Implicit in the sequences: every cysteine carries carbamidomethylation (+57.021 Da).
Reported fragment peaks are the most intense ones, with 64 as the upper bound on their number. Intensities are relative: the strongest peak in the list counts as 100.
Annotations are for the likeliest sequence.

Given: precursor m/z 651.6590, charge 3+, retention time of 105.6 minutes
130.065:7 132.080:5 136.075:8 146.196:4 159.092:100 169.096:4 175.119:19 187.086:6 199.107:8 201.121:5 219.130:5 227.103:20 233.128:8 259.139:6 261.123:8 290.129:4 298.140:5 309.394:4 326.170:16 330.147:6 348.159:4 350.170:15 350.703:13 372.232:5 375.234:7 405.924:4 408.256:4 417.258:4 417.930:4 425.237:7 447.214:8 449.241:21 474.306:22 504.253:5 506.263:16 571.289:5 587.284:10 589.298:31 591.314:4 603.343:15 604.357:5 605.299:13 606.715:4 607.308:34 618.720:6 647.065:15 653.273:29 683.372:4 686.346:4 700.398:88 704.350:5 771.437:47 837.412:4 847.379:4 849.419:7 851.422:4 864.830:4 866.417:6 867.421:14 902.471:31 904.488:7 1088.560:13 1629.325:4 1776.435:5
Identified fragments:
y1 +R: 175.119
y3 +VT: 375.234
y4 +V: 474.306
y5 +E: 603.343
y6 +P: 700.398
y6^2: 350.703
y7 +A: 771.437
y8 +M: 902.471
y9 +W: 1088.560
b3 +[Dimethyl]-STM: 348.159
b5 +VG: 504.253
b6 +T: 605.299
y2-17: 259.139
y6-17: 683.372
b2-18: 199.107
b3-18: 330.147
b6-18: 587.284
int. AP: 169.096
int. PE: 227.103
int. PY-28: 233.128
int. PY: 261.123
int. APE: 298.140
int. PEV: 326.170
int. PEVV: 425.237
imm(Y): 136.075
imm(W): 159.092
Top hit: [Dimethyl]-STMVGTPYWMAPEVVTR
Assignment confidence: 90%
Formula: C88H137N21O25S2
Calculated monoisotopic mass: 1951.9536 Da
Precursor mass error: +0.8 ppm
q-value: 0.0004

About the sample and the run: Sample organism: Mus musculus. Sample details: strain: C57BL/6; material: primary cortical neurons (embryonic, 7 days in vitro); medium: neurobasal medium with B27; extract: N-terminal peptide enrichment (TAILS); fraction: fraction 1. Protease: trypsin. Run on LTQ Orbitrap, fragmented with HCD.